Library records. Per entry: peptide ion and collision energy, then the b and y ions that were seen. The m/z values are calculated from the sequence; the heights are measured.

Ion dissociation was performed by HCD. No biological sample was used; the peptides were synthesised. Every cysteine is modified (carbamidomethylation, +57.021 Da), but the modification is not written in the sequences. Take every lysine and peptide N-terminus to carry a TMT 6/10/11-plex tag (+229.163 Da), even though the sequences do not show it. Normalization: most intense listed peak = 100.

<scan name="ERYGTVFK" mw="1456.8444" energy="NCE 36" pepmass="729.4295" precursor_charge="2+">
<peak_mz>376.276 550.327 943.545 515.314 523.344 1082.583 780.482 359.213 935.515 622.413 1099.646 678.377 735.399</peak_mz>
<int>100 76 56 43 34 30 28 23 15 9 9 8 6</int>
<ion>"y1" "y7++" "y6" "b2" "y2" "b7" "y5" "b1" "b6" "y3" "y7" "b3" "b4"</ion>
</scan>

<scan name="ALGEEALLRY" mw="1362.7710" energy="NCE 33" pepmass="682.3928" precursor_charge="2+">
<peak_mz>591.856 301.207 800.435 600.355 729.398 635.388 913.519 414.291 1063.578 950.494 764.430 1026.603 338.182 471.313 318.197 451.266 564.350 182.081 893.473</peak_mz>
<int>100 71 58 55 52 45 44 37 35 28 22 15 9 9 8 6 5 4 3</int>
<ion>"b9++" "b1" "b6" "b4" "b5" "y5" "b7" "b2" "y9" "y8" "y6" "b8" "y2" "b3" "y5++" "y3" "y4" "y1" "y7"</ion>
</scan>

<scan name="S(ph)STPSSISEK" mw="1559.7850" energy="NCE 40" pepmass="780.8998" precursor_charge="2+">
<peak_mz>376.276 592.350 976.551 505.318 792.466 705.434 397.169 1164.631 1077.599 879.498 488.779</peak_mz>
<int>100 84 83 26 24 22 20 15 14 11 6</int>
<ion>"y1" "y3" "y7" "y2" "y5" "y4" "b1" "y9" "y8" "y6" "y7++"</ion>
</scan>

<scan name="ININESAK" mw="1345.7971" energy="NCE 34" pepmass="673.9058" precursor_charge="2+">
<peak_mz>343.254 457.297 777.430 376.276 1004.557 534.345 570.381 813.467 663.387 447.313 684.424 890.514 900.499 971.536</peak_mz>
<int>100 90 75 70 69 65 40 37 34 30 28 27 24 16</int>
<ion>"b1" "b2" "y5" "y1" "y7" "y3" "b3" "b5" "y4" "y2" "b4" "y6" "b6" "b7"</ion>
</scan>

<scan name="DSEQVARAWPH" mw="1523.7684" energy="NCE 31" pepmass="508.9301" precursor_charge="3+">
<peak_mz>636.830 543.791 156.077 253.130 508.272 561.272 685.357 689.330 737.384 345.197 432.229 482.759 836.453 418.730 590.797 788.399</peak_mz>
<int>100 28 27 19 15 11 10 10 4 3 3 3 2 1 1 1</int>
<ion>"b9++" "b8++" "y1" "y2" "b7++" "b3" "b10++" "b4" "y6" "b1" "b2" "y8++" "y7" "y7++" "y10++" "b5"</ion>
</scan>

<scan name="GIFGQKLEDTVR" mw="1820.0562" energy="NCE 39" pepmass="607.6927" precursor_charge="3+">
<peak_mz>375.235 175.119 723.922 545.345 400.276 287.192 547.344 490.262 604.366 601.887 666.408 774.445 711.401 274.187 1274.727 619.305 637.867 1089.646 1421.795 767.943</peak_mz>
<int>100 95 63 48 42 40 24 20 15 13 11 11 10 9 9 8 7 4 4 3</int>
<ion>"y3" "y1" "b9++" "b6++" "b2" "b1" "b3" "y4" "b4" "b7++" "b8++" "b10++" "y10++" "y2" "y9" "y5" "y9++" "y7" "y10" "y11++"</ion>
</scan>

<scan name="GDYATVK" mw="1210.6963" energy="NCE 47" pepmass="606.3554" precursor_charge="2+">
<peak_mz>402.219 376.276 565.282 636.319 737.367 475.344 576.392 287.192 836.435 647.429 925.519</peak_mz>
<int>100 78 44 39 24 22 22 16 12 10 5</int>
<ion>"b2" "y1" "b3" "b4" "b5" "y2" "y3" "b1" "b6" "y4" "y6"</ion>
</scan>

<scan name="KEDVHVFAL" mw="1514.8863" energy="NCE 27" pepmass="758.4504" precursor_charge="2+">
<peak_mz>583.850 692.903 657.385 534.316 831.498 685.403 930.566 465.787 586.335 1067.625 350.207 449.276 587.428 716.471 1166.693</peak_mz>
<int>100 85 75 69 17 9 4 3 3 3 1 1 1 1 1</int>
<ion>"b6++" "b8++" "b7++" "b5++" "b3" "y6" "b4" "b4++" "y5" "b5" "y3" "y4" "b1" "b2" "b6"</ion>
</scan>

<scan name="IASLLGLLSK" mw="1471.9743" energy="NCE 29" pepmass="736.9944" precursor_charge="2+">
<peak_mz>746.497 727.492 1130.735 343.254 859.581 463.308 614.407 576.392 897.597 1010.681 1059.698 414.291 376.276 784.513 501.323 689.476 1097.713 972.665</peak_mz>
<int>100 71 56 48 47 46 46 39 35 35 27 24 23 23 22 17 17 13</int>
<ion>"y5" "b5" "y9" "b1" "y6" "y2" "b4" "y3" "b7" "b8" "y8" "b2" "y1" "b6" "b3" "y4" "b9" "y7"</ion>
</scan>